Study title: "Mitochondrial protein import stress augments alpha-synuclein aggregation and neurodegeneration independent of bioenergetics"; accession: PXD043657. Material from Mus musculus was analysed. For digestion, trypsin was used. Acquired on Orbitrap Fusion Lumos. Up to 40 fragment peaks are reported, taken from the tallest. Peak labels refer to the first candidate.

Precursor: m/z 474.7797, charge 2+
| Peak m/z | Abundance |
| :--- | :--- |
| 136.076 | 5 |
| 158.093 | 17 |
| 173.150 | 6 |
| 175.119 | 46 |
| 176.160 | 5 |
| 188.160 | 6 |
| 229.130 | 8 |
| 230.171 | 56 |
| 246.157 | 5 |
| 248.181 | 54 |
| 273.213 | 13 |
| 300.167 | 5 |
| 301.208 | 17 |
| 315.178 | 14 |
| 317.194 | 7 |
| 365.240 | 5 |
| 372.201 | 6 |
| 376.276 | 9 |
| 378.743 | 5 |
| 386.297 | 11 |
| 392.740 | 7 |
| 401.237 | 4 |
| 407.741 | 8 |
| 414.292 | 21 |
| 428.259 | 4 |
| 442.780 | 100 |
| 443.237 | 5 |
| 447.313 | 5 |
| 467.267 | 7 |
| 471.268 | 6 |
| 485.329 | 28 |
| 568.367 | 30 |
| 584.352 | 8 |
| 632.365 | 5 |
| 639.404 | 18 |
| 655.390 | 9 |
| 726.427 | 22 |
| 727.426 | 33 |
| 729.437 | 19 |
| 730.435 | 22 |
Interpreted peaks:
mz,ion
175.119,y1
246.157,y2
317.194,y3
301.208,b1
414.292,b2
485.329,b3
632.365,b4
158.093,y1-NH3
229.130,y2-NH3
300.167,y3-NH3
471.268,y5-CH4SO
584.352,y6-CH4SO
568.367,b4-CH4SO
639.404,b5-CH4SO
273.213,a1
386.297,a2
442.780,prec-CH4SO++
230.171,cleaved tag
Top hit: [TMT6plex]-ALAM[Oxidation]AAR, secure
Calculated mass: 947.5425 Da | Share of listed intensity explained: 61% | Bond coverage: 6 of 6 | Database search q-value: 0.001 | From protein: Myosin-14 (Myh14, Q6URW6) | Taxon: Mus musculus | Measured neutral mass: 947.545 Da